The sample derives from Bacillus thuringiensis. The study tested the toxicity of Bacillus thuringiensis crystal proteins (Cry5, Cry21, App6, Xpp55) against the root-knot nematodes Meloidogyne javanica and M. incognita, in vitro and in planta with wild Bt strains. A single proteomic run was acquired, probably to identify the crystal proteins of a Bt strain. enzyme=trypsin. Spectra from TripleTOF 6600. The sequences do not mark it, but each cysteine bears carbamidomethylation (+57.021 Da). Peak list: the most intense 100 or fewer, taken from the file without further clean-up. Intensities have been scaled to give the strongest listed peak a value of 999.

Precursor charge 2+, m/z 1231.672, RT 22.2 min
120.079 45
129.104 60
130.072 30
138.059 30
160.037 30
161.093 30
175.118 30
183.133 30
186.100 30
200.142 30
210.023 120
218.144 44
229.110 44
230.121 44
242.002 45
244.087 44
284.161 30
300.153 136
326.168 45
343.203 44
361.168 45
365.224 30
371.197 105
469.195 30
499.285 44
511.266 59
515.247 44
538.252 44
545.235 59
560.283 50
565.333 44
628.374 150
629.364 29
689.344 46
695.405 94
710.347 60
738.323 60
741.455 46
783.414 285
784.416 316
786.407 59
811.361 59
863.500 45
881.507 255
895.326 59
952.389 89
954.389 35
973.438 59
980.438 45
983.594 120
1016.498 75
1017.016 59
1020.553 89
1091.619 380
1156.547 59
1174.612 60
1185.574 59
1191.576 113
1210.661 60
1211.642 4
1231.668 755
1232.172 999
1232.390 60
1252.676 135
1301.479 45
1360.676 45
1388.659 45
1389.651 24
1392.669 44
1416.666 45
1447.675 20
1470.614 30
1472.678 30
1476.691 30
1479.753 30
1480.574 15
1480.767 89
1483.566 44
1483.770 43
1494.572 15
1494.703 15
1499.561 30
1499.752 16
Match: VEAAKPVSVPTMPGDIEIPVTGVR (0.90)
Molecular formula: C109H184N28O34S
Theoretical neutral mass: 2461.3250 Da
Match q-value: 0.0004
Measured neutral mass: 2461.329 Da
Peak labels:
m/z 175.12: y1
m/z 284.16: internal PVS
m/z 300.15: b3
m/z 371.20: b4
m/z 499.29: b5
m/z 628.37: y6
m/z 695.41: b7
m/z 741.46: y7
m/z 863.50: b9-H2O
m/z 881.51: b9
m/z 983.59: y9
m/z 1210.66: b12
m/z 1231.67: prec++
m/z 1232.17: prec++ iso1
m/z 1252.68: y12
m/z 1479.75: b15